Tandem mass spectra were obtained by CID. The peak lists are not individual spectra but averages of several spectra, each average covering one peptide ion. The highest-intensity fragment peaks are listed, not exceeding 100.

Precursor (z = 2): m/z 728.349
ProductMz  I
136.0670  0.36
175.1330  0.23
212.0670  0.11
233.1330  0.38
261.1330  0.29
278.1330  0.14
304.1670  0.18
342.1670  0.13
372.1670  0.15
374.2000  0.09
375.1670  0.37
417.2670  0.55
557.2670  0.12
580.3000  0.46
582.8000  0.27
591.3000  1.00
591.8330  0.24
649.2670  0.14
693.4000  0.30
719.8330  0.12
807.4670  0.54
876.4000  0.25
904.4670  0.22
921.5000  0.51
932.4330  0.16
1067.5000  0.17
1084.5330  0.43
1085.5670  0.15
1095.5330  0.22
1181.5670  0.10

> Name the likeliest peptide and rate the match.
Q[-17.0265]YPYNNLYLER [confident]

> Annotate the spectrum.
y(2) 304.17, b(3) 372.17, int(PYN) 375.17, y(4) 580.30, y(9)-NH3++ 582.80, y(9)++ 591.30, b(5) 649.27, y(5) 693.40, p-NH3++ 719.83, y(6) 807.47, b(7) 876.40, y(7)-NH3 904.47, y(7) 921.50, y(8)-NH3 1067.50, y(8) 1084.53, y(9) 1181.57

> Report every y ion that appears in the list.
y2, y4, y5, y6, y7, y8 and y9.

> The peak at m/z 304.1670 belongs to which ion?
mz=304.1670; ion=y(2); description=the last 2 residues (ER), charge 1+

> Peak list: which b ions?
b3, b5 and b7.